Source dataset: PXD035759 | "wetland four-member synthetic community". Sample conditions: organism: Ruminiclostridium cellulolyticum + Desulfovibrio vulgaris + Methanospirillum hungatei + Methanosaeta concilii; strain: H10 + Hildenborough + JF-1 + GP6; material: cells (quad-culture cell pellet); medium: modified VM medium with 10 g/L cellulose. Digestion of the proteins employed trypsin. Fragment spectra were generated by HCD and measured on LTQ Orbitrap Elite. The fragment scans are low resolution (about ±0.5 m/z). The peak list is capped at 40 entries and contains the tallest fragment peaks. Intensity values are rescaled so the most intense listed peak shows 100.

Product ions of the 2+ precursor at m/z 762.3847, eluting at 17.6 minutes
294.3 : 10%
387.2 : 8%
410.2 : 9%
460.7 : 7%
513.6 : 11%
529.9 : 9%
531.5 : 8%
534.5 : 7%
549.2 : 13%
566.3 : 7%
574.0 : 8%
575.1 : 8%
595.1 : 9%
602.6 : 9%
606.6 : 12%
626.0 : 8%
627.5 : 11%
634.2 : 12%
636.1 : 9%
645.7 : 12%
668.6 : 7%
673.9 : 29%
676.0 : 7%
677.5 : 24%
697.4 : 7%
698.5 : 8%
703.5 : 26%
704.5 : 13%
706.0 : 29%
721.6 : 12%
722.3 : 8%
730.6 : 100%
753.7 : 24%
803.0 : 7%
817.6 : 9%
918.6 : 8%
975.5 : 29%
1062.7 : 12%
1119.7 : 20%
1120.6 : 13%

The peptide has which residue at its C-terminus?
The residue is lysine (K).

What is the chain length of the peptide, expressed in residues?
Its length is 15 residues.

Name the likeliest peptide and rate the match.
IGSM(ox)GSGTNPGRVFK
Assignment confidence: confident
Runners-up: -

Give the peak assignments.
- y2, 294.3
- b4-H2O, 387.2
- b6, 549.2
- b12 2+, 566.3
- y5, 606.6
- y13-H2O 2+, 668.6
- y13 2+, 677.5
- y6, 703.5
- y6 iso1, 704.5
- y14 2+, 706.0
- parent-H2O 2+, 753.7
- y7, 817.6
- y8, 918.6
- b11 or y9, 975.5
- y10, 1062.7
- y11, 1119.7
- y11 iso1, 1120.6

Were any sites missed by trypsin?
After R12; 1 in total.

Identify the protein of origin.
Large ribosomal subunit protein uL3 (rplC, B8I7X9, Ruminiclostridium cellulolyticum), residues 144 to 158.

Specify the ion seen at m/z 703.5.
m/z 703.5 is labelled y6, which refers to the last 6 residues (PGRVFK), charge 1+.